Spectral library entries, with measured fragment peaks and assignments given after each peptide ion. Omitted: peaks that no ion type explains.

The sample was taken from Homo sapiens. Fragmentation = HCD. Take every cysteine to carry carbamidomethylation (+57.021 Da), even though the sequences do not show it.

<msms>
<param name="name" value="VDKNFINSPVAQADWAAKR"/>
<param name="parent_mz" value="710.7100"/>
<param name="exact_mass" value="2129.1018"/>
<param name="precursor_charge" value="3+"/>
<mass>1212.6521 1115.5836 1016.5315 945.4952 928.4716 918.4662 901.4543 817.4337 746.3957 650.3421 631.3683 606.8289 457.2401 445.2905 374.2526 244.1294 197.1293 175.1192 169.1338</mass>
<height>34 18 100 49 18 21 18 88 60 17 87 31 17 31 18 25 19 51 22</height>
<ion>"y11" "y10" "y9" "y8" "y8-NH3" "b8" "b8-NH3" "y7" "y6" "y12^2" "y5" "y11^2" "b4" "y4" "y3" "DK internal" "PV internal" "y1" "PV-CO internal"</ion>
</msms>
Reliability: 99%

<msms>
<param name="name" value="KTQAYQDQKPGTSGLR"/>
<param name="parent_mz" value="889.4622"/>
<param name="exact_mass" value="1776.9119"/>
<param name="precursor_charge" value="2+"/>
<mass>1649.8232 1420.7205 1349.6827 1186.6193 1169.6003 1091.5487 1058.5615 943.5339 926.5101 880.9557 880.4589 835.3975 825.4140 815.4748 775.3948 774.8948 766.3834 720.3730 687.3796 592.3096 564.3145 432.2566 429.2456 401.2508 363.1661 301.1511 230.1138 212.1401 200.1034 175.1193</mass>
<height>7 21 31 29 7 14 26 38 8 19 8 17 30 22 8 6 10 6 100 7 7 6 9 6 6 15 8 6 5 12</height>
<ion>"y15" "y13" "y12" "y11" "y11-NH3" "b9" "y10" "y9" "y9-NH3" "p-NH3^2" "p-H2O^2" "b7" "y15^2" "y8" "y14^2 M+1" "y14^2" "y14-NH3^2" "b6" "y7" "b5" "a5" "y4" "b4" "a4" "QAY internal" "TQA internal" "TQ internal" "b2-H2O" "QA internal" "y1"</ion>
</msms>
Reliability: 99%

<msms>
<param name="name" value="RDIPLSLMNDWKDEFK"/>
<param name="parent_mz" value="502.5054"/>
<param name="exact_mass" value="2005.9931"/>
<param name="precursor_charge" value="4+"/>
<mass>1212.5371 1081.4974 1064.4762 967.4548 852.4265 706.8307 682.3895 666.3467 664.3793 663.3140 606.7725 595.3572 567.3629 541.2517 538.2526 385.2201 361.1184 357.2252 294.1821 272.1359 241.6402 201.1239 173.1290 159.0921 147.1132 130.0867 129.1027 120.0814 104.0536</mass>
<height>6 11 3 6 8 11 5 6 5 4 13 11 7 5 7 100 5 12 11 29 7 12 23 6 10 6 11 13 8</height>
<ion>"y9" "y8" "y8-NH3" "y7" "y6" "y11^2" "b6" "y5" "b6-H2O" "y10^2" "y9^2" "b5" "a5" "y8^2" "y4" "b3" "MND internal" "a3" "y2" "b2" "b4^2" "LS internal" "LS-CO internal" "W immonium" "y1" "y1-NH3" "y1-H2O" "F immonium" "M immonium"</ion>
</msms>
Reliability: 99%

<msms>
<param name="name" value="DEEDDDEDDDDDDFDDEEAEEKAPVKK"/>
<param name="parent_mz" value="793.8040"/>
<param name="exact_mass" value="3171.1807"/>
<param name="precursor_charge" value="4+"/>
<mass>990.4358 932.9258 817.8975 744.3632 719.1977 686.8502 604.1725 542.3655 489.1443 475.1296 471.3284 461.1144 374.1184 360.1031 346.0874 342.0921 259.0919 245.0763 241.0815 231.0606 217.0814 203.0658 147.1126 129.1021 120.0808 102.0551</mass>
<height>28 37 51 65 22 28 22 19 20 24 25 17 27 30 45 17 19 100 40 65 68 30 28 37 64 54</height>
<ion>"y17^2" "y16^2" "y14^2" "y13^2" "b6" "y12^2" "b5" "y5" "b4" "EDDD internal" "y4" "DDDD internal" "b3" "EDD internal" "DDD internal" "EDD-H2O internal" "EE internal" "b2" "EE-H2O internal" "DD internal" "a2" "DD-CO internal" "y1" "y1-H2O" "F immonium" "E immonium"</ion>
</msms>
Reliability: 99%